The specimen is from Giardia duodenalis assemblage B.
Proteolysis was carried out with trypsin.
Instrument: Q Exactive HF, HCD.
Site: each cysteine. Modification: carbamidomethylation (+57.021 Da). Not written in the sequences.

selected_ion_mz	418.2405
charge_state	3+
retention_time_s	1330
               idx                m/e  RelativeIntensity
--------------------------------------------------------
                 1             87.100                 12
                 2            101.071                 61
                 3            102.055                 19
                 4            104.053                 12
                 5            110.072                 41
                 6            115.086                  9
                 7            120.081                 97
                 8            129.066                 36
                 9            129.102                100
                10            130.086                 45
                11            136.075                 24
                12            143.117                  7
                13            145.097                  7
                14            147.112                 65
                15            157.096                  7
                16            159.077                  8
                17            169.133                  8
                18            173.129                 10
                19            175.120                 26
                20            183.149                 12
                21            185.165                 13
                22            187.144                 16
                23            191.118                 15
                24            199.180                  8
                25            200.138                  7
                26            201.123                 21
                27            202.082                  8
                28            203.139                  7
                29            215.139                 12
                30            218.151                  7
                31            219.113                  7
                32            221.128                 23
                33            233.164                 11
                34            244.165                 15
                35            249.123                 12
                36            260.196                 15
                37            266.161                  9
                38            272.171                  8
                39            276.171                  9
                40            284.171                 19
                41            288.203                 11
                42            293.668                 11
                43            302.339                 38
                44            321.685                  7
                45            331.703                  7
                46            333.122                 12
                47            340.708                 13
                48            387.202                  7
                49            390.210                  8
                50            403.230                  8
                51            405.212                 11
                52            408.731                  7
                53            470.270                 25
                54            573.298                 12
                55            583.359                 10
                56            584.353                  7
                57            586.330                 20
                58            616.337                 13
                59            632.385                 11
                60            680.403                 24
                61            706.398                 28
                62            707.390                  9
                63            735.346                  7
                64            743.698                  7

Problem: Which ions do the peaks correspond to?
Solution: 102.06 = immonium E, 110.07 = immonium H, 120.08 = immonium F, 129.10 = y1-H2O, 130.09 = y1-NH3, 147.11 = y1, 266.16 = y2-H2O, 276.17 = b2, 284.17 = y2, 331.70 = y6-H2O^2+, 340.71 = y6^2+, 387.20 = b3-H2O, 405.21 = b3, 470.27 = y4, 573.30 = b5, 583.36 = y5, 680.40 = y6

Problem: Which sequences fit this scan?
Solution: {"FKEPAPLSVHK": "99%"}

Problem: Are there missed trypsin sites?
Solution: After K2; 1 in total.

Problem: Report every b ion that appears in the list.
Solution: b2, b3 and b5.